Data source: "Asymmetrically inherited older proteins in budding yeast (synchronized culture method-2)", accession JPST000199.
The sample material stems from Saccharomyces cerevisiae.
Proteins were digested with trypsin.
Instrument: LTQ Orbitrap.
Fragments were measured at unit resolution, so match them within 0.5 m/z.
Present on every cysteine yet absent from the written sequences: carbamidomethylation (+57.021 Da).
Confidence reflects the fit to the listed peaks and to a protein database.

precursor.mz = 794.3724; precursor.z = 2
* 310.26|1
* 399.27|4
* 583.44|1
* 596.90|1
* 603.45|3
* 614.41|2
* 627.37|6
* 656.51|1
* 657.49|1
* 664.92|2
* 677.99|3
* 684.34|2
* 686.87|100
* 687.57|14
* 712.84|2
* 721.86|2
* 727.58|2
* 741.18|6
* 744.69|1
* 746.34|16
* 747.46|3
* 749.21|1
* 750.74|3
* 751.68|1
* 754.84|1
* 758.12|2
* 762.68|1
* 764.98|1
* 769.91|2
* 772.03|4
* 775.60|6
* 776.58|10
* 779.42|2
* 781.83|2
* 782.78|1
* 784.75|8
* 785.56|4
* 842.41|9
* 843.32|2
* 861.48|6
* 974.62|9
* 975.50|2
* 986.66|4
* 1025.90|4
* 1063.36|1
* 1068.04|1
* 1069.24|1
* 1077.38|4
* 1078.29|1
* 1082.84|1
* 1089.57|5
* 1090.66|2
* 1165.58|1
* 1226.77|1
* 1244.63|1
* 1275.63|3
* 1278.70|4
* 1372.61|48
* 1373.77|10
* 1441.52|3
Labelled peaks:
746.34: y5
861.48: y6
974.62: y7
1089.57: y8
1275.63: y10
1372.61: y11
686.87: y11^2
614.41: b6
842.41: b8
1278.70: b11
1441.52: b12
677.99: y11-18^2
747.46: y5+i
975.50: y7+i
1090.66: y8+i
1373.77: y11+i
Top candidate: SKPGEDLDYCIYK
Certainty: 0.99
Modified residues: only the fixed ones
Chemical formula: C70H106N16O24S
Calculated monoisotopic mass: 1586.7287 Da
Share of listed intensity explained: 65%
Order not fixed by the main ion series: S1-K2, G4-E5, Y9-I11